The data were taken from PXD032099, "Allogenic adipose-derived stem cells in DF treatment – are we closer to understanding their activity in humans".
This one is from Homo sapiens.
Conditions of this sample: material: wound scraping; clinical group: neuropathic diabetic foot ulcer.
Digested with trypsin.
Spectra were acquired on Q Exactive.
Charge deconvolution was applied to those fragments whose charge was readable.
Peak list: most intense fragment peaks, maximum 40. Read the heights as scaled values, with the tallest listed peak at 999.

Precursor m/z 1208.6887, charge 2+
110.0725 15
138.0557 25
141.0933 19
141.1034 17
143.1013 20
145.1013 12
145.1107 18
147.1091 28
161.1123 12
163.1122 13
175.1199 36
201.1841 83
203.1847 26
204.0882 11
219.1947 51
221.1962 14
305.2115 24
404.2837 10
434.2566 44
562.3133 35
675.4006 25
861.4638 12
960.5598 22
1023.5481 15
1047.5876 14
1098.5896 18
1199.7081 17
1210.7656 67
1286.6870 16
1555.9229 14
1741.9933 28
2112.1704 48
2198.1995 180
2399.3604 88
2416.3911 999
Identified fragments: 175.1199 is y1, 960.5598 is y8, 1555.9229 is y10, 1741.9933 is y12, 434.2566 is b1, 562.3133 is b2, 675.4006 is b3, 861.4638 is b5, 1199.7081 is parent-18^2, 2416.3911 is parent, 305.2115 is whole tag
Suggested sequence: [iTRAQ8plex]-EQLGEYK[iTRAQ8plex]FQNALLVR
Chance of being right: 0.90
Alternative assignments: -
Modifications: an iTRAQ 8-plex tag on the N-terminus and an iTRAQ 8-plex tag on K7 | Formula: C96[13C]14H178N28[15N]2O30 | Calculated monoisotopic mass: 2415.3736 Da | Bonds covered: 6 of 14 | Residues whose order the peaks leave open: G4-E5, Y6-K7, F8-V14